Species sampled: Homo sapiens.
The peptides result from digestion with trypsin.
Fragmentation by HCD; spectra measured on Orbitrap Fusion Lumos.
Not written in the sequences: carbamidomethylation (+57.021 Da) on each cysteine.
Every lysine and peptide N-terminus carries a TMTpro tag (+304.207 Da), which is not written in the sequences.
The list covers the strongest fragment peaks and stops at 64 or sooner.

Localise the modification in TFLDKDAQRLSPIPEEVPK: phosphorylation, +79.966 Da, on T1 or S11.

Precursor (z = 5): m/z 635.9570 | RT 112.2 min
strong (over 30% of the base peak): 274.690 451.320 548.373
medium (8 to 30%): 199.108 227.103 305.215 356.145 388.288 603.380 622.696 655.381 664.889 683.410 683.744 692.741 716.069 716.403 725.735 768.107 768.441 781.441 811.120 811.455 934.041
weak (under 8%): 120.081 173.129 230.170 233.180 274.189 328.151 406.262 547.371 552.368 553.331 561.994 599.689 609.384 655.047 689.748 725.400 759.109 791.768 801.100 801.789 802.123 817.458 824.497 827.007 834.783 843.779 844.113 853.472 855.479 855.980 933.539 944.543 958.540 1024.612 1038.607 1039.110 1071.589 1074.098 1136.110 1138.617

The site turns out to be S11: TFLDKDAQRLS(ph)PIPEEVPK. Agreement with b1 at 406.262, b6^2+ at 664.889 and b4 at 781.441 is found for S11 but not for T1.

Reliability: very strong, 99%
Annotated peaks: Imm-F = 120.08 | internal PE-CO = 199.11 | internal PE = 227.10 | y2^2+ = 274.69 | intact tag = 305.22 | internal PEE = 356.15 | b1 = 406.26 | y1 = 451.32 | y2 = 548.37 | b2 = 553.33 | b9^3+ = 561.99 | b10^3+ = 599.69 | b6^2+ = 664.89 | b13^3+ = 725.40 | b13^3+ M+1 = 725.74 | b4 = 781.44 | b16^3+ = 843.78 | b16^3+ M+1 = 844.11 | b11-H3PO4^2+ = 933.54 | b11-H3PO4^2+ M+1 = 934.04 | b13-H3PO4^2+ = 1038.61 | b13-H3PO4^2+ M+1 = 1039.11